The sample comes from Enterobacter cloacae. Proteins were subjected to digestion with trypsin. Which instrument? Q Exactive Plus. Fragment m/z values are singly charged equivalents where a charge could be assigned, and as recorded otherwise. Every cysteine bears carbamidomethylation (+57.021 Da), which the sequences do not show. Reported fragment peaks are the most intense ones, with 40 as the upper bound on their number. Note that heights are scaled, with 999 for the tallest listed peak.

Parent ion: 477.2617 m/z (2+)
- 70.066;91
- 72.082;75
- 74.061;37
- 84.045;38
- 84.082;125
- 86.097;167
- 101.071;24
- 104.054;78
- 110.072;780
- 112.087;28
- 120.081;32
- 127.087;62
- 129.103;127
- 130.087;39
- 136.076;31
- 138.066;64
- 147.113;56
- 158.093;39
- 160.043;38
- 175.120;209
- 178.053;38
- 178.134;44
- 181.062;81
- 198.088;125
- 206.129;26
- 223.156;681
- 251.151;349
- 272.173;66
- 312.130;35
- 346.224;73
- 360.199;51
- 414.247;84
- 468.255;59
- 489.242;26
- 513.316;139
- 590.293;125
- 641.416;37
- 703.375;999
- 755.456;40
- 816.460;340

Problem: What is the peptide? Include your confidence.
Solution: HILTENAR
Estimated probability: 0.99

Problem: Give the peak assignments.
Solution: 74.06 imm. T, 84.05 imm. E-H2O, 86.10 imm. L/I, 110.07 imm. H, 112.09 imm. R-NH3, 158.09 y(1)-NH3, 175.12 y(1), 223.16 a(2), 251.15 b(2), 346.22 b(3)-H2O, 360.20 y(3), 468.26 precursor-H2O^2, 489.24 y(4), 590.29 y(5), 703.38 y(6), 816.46 y(7)

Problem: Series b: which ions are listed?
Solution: b2.

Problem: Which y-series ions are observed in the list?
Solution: y1, y3, y4, y5, y6 and y7.